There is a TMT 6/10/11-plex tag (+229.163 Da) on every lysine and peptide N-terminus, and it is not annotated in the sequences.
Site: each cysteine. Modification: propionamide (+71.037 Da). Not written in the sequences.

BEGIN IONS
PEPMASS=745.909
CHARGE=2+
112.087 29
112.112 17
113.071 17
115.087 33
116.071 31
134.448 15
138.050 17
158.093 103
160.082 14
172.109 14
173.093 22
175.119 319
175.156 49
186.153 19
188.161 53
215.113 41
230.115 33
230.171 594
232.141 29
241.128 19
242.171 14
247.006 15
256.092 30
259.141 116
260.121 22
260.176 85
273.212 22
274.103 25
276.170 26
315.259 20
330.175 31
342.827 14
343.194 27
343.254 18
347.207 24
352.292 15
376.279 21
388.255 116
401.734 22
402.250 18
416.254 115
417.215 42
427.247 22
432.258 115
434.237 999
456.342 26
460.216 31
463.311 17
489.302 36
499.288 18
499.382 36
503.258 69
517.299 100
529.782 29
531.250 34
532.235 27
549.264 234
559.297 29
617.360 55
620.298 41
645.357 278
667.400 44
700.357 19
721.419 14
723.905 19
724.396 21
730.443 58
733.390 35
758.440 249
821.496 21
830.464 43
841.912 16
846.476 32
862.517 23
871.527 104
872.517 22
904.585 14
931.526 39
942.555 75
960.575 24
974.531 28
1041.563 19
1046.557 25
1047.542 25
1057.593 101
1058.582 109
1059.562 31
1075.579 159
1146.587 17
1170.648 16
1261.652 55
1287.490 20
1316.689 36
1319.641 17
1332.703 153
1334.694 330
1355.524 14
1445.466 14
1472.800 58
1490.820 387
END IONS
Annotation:
y1: 175.119
y2: 276.170
y3: 347.207
y4: 434.237
y5: 549.264
y6: 620.298
y7: 733.390
y8: 846.476
y9: 974.531
y10: 1075.579
b1: 416.254
b2: 517.299
b3: 645.357
b4: 758.440
b5: 871.527
b6: 942.555
b7: 1057.593
b10: 1316.689
y1-NH3: 158.093
y2-NH3: 259.141
y3-NH3: 330.175
y4-NH3: 417.215
y5-H2O: 531.250
y5-NH3: 532.235
y10-NH3++: 529.782
b2-H2O: 499.288
a1: 388.255
a2: 489.302
a3: 617.360
a4: 730.443
precursor: 1490.820
int(AT): 173.093
int(TQ): 230.115
int(AN[Deamidated]S-H2O): 256.092
int(AN[Deamidated]S): 274.103
imm. R-NH3: 112.087
cleaved tag: 230.171
Peptide: WTQLLAN[Deamidated]SATR
Confidence in the match: very high, 99%
Could also be: none in contention
Molecular formula: C63[13C]4H108N17[15N]O20
Monoisotopic mass: 1489.8092 Da
Share of listed intensity explained: 68%
Bonds covered: 10 of 10
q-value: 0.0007
Organism: Mus musculus
Neutral mass: 1489.803 Da
Residues the ladder does not order: none

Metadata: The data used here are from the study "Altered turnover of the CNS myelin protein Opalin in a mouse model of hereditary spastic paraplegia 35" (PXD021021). Sample source (organism): Mus musculus. Myelin purified from brain by sucrose gradient; acetone precipitation, DTT reduction, acrylamide alkylation, trypsin digestion, TMTsixplex labelling, OFFGEL fractionation (12 fractions), StageTip desalting; Easy-nLC C18 60 min gradient, Orbitrap Velos HCD top10. Sample details: material: brain myelin; mixed conditions: wild type and FA2H knockout at 6, 13 and 17 months. Cleavage enzyme: trypsin. Instrument used: LTQ Orbitrap Velos. Processing: isotope clusters collapsed and converted to charge 1; other peaks left as measured.